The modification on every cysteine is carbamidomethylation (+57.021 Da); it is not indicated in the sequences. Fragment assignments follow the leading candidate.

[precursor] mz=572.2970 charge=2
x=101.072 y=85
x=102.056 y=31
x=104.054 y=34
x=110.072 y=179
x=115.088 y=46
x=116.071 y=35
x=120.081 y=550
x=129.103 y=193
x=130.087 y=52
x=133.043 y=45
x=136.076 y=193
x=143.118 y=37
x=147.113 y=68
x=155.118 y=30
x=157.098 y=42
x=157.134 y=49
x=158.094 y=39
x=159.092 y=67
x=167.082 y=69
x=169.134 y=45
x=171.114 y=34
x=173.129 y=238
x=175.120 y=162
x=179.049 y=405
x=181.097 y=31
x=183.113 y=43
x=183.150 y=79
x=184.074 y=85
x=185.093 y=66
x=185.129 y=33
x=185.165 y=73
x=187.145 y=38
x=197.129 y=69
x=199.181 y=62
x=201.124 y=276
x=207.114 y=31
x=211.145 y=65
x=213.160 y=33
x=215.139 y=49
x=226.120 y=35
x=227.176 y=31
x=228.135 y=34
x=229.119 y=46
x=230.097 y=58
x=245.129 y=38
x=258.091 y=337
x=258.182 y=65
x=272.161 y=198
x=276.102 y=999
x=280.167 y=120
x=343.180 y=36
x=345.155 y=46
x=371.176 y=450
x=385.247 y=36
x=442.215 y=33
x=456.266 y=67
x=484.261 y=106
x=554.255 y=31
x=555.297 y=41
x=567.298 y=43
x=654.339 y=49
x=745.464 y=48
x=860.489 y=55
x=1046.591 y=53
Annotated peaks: 179.049 = y1, 276.102 = y2, 201.124 = b2, 272.161 = b3, 385.247 = b4, 258.091 = y2-H2O, 371.176 = y3-H2O, 484.261 = y4-H2O, 183.113 = b2-H2O, 173.129 = a2, 442.215 = internal-AIPC, 133.043 = imm(C(cam))
Putative peptide: TVAIPCLIPC (prob. 99%)
Modifications: only the fixed ones; Formula: C50H86N12O14S2; Monoisotopic mass: 1142.5828 Da; Error: -2.9 ppm; Cleavages seen: 5 of 9; Protein: Tryptophan--tRNA ligase, cytoplasmic (trp-5, Q1K6W9); Position in protein: 252-261; Species: Neurospora crassa; Specificity: one end was not made by the enzyme; Stretches of unproven order: T1-V2, P5-I8

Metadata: Species sampled: Neurospora crassa. The study asks how Neurospora crassa changes protein phosphorylation in the first minutes after sensing plant cell wall-related sugars. Sucrose-grown wild-type mycelium was starved briefly, then shifted for 2 min to D-galacturonic acid plus L-rhamnose, D-glucose, D-xylose, cellobiose or glucomannodextrins, or kept for 1 h without carbon, with 4 biological replicates. Global proteome and IMAC-enriched phosphoproteome were measured label-free. Sample details: strain: FGSC 2489; genotype: wild type; medium: Vogel's salts, pre-grown on 2% sucrose; treatment: cellobiose; dose: 0.5%; time: 2 minute. Enzyme: trypsin. Data acquired on Q Exactive.